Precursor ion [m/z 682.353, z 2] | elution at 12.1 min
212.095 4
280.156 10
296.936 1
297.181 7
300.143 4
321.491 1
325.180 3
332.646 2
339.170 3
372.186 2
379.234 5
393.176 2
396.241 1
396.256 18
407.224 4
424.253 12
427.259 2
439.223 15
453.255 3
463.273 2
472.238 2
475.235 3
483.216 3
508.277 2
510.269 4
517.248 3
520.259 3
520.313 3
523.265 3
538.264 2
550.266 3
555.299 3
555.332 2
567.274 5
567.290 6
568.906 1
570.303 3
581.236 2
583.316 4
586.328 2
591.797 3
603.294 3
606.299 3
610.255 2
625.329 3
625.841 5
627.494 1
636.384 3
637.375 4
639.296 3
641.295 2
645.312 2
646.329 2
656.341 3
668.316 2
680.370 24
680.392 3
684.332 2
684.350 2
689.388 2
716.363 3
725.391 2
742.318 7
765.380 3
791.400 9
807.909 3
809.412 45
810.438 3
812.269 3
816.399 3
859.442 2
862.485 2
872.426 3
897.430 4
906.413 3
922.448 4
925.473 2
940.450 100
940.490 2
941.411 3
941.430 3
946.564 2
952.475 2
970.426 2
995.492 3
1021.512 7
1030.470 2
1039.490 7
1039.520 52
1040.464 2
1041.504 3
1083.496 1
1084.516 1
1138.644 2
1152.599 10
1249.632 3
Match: [Carbamidomethyl]-GPIVMELQTYR [85%]
PTMs: carbamidomethylation on the N-terminus
Formula: C60H98N16O18S
Theoretical neutral mass: 1362.6966 Da
Backbone bonds with an ion: 8 of 10
Organism: Mus musculus
Neutral mass: 1362.691 Da
Marked peaks:
b3 325.180
internal QTY 393.176
a4 396.256
b4 424.253
y3 439.223
internal ELQT 472.238
y8²⁺ 520.259
y4-NH3 550.266
b5 555.299
y4 567.290
y10²⁺ 625.329
a6 656.341
y5 680.370
b6 684.332
y6-H2O 791.400
y6 809.412
y7-H2O 922.448
b8 925.473
y7 940.450
y8-H2O 1021.512
y8 1039.520
y9 1152.599
y10 1249.632

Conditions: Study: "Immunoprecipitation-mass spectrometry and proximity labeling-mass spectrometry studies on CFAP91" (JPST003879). Species sampled: Mus musculus. Recorded for this sample: method: nanoLC-MS/MS, timsTOF Pro. The proteins were cleaved with trypsin.